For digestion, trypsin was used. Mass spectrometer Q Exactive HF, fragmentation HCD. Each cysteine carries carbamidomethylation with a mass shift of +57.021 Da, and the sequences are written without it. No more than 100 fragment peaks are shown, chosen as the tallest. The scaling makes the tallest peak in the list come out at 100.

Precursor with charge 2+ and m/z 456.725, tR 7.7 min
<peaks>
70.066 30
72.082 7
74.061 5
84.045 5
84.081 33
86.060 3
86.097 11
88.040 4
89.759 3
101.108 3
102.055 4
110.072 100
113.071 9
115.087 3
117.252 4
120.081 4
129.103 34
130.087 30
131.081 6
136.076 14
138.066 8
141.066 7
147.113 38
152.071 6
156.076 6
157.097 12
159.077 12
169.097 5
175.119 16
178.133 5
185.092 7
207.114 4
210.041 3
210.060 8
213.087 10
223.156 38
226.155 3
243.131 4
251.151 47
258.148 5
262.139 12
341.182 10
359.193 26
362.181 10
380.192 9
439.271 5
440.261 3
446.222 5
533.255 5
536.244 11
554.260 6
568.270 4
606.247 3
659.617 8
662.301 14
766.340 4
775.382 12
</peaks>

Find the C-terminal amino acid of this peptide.
Lysine, K.

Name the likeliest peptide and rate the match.
HLESSPDK (very high, 99%)

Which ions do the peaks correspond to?
m/z 70.066: imm(P)
m/z 84.045: imm(E-H2O)
m/z 84.081: imm(K-NH3)
m/z 86.097: imm(L/I)
m/z 88.040: imm(D)
m/z 101.108: imm(K)
m/z 102.055: imm(E)
m/z 110.072: imm(H)
m/z 129.103: y(1)-H2O
m/z 130.087: y(1)-NH3
m/z 147.113: y(1)
m/z 157.097: int. SP-CO
m/z 185.092: int. SP
m/z 213.087: int. PD
m/z 223.156: a(2)
m/z 251.151: b(2)
m/z 262.139: y(2)
m/z 341.182: y(3)-H2O
m/z 359.193: y(3)
m/z 362.181: b(3)-H2O
m/z 380.192: b(3)
m/z 446.222: y(4)
m/z 533.255: y(5)
m/z 536.244: b(5)-H2O
m/z 554.260: b(5)
m/z 662.301: y(6)
m/z 766.340: b(7)
m/z 775.382: y(7)

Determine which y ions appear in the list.
y1, y2, y3, y4, y5, y6 and y7.